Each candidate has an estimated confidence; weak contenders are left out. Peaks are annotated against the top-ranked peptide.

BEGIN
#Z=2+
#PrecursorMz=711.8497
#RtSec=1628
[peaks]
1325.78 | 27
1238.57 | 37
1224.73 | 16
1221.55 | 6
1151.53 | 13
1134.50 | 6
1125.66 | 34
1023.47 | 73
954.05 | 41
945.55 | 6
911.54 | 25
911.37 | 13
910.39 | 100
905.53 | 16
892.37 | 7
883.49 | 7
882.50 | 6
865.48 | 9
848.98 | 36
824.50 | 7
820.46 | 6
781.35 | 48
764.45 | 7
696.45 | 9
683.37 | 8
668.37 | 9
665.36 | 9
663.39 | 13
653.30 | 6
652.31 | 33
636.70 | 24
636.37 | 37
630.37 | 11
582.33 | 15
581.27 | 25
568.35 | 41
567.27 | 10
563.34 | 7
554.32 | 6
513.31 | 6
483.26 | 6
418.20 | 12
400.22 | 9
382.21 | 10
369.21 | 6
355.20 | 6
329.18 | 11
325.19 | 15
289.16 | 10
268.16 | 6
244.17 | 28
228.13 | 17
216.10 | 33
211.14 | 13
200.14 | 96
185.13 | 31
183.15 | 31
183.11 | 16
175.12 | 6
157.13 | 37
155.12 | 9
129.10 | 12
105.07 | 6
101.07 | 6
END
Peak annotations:
y(7)	910.39
y(8)	1023.47
y(6)	781.35
y(10)	1238.57
a(2)	157.13
int(SQ)	216.10
y(5)	652.31
b(2)	185.13
a(3)	244.17
y(4)	581.27
y(9)	1151.53
y(3)	418.20
int(LSQ)	329.18
b(4)-H2O	382.21
y(9)-H2O^2	567.27
y(2)	289.16
b(4)	400.22
y(7)-H2O	892.37
y(9)-NH3	1134.50
y(1)	175.12
imm. Q	101.07
b(5)	513.31
y(10)-NH3	1221.55
First choice: ALSQLEEAYENR
How sure: almost certain
Modified residues: none; Chemical formula: C60H95N17O23; Mass error: +4.3 ppm; Matched intensity: 45%; Backbone bonds with an ion: 10 of 11; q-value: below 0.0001; From protein: cysteine-S-conjugate beta-lyase (Amuc_2102, B2UPN3); Residues: 380-391; Species: Akkermansia muciniphila; Precursor neutral mass: 1421.685 Da; Residues whose order the peaks leave open: A1-L2
Probable co-eluting peptide: NLPLGTNVTVTISQKPVQPK, 3+, precursor 712.08. Ions: b(2) 228.13, b(3) 325.19, y(5) 568.35, y(6) 696.45, y(8) 911.54, y(10) 1125.66, y(11) 1224.73, y(12) 1325.78

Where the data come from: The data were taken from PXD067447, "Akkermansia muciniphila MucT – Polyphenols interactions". The sample originates from Akkermansia muciniphila ATCC BAA-835. Sample conditions: strain: MucT (ATCC BAA-835); material: cells; medium: basal medium; treatment: vehicle control; time: 12 h. The protease here was trypsin. Run on Orbitrap Exploris 480, fragmented with HCD.